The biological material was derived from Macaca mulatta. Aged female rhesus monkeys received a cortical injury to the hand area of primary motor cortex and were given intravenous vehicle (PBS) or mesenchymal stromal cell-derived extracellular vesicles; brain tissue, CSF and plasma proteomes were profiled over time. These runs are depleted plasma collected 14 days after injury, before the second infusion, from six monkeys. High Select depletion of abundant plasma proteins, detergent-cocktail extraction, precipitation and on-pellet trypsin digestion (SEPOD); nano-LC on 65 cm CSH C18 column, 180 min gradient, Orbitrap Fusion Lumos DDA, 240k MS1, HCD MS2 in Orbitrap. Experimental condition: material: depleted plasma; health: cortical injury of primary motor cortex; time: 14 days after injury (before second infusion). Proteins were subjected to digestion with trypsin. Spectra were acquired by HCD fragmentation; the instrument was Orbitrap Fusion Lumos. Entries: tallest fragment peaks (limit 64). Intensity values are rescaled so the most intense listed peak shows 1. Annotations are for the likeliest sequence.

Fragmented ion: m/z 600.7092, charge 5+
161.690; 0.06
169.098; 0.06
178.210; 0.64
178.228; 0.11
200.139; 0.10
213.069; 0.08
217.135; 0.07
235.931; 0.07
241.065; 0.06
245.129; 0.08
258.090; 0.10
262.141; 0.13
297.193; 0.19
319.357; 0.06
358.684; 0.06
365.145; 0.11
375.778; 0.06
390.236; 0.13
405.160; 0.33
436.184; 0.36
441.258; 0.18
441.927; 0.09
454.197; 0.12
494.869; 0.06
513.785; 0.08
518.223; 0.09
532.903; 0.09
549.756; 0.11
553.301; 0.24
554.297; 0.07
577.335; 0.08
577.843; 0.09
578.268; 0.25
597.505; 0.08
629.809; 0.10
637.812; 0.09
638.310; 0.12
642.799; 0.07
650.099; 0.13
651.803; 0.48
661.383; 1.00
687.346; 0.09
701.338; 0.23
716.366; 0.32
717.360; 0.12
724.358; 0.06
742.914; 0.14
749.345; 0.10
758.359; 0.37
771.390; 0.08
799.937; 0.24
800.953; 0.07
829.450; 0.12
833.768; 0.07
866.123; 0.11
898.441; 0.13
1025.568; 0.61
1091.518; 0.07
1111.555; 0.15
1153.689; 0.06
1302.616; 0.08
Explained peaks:
y11 2+ 661.38
y8 1025.57
b11 2+ 651.80
b13 2+ 758.36
b3 405.16
y5 716.37
b10 2+ 578.27
y4 553.30
y13 2+ 799.94
b12 2+ 701.34
internal PAK 297.19
y11 3+ 441.26
y12 2+ 742.91
y3 390.24
y2 262.14
y6 829.45
b9 2+ 549.76
b13-H2O 2+ 749.35
internal AK 200.14
b2 258.09
y9 2+ 577.34
internal PF 245.13
internal PF-CO 217.14
b11-H2O 2+ 642.80
b19 3+ 724.36
internal PA 169.10
y5 2+ 358.68
Rank 1: C[Carbamidomethyl]PFPLRPDN[Deamidated]GFVNYPAKPVLYYKDK, 0.90
Mass error: +1.5 ppm
Intensity explained: 60%
Backbone bonds with an ion: 15 of 24
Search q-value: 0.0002
Observed mass: 2998.510 Da